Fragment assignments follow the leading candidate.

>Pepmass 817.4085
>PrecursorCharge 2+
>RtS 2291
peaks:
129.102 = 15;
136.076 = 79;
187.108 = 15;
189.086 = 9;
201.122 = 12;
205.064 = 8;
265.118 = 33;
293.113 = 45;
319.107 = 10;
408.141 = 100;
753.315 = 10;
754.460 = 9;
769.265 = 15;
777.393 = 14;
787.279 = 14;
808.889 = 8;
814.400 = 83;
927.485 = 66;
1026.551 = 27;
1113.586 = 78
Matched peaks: 136.076 imm. Y, 187.108 internal-SV, 201.122 internal-IS, 265.118 a2, 293.113 b2, 408.141 b3, 808.889 p-17^2+, 814.400 y7, 927.485 y8, 1026.551 y9, 1113.586 y10
Candidate peptides: {"YEDISVLGQRPVEE": "probable"}
Formula: C71H112N18O26 | Precursor mass error: +1.8 ppm | Backbone bonds with an ion: 6 of 13 | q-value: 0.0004 | Protein: Cytochrome b-c1 complex subunit 9, mitochondrial (QCR9, Q9LXJ2) | Location: 59-72 | Measured neutral mass: 1632.802 Da

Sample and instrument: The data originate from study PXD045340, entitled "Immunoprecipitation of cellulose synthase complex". In terms of species, the sample is from Arabidopsis thaliana. Experimental condition: material: seedlings; genotype: expressing LTi6b-GFP; treatment: control bait LTi6b-GFP; time: 10 days old; extract: GFP-Trap immunoprecipitation, on-bead trypsin digest. Digestion protease: trypsin. Instrument: Q Exactive, HCD.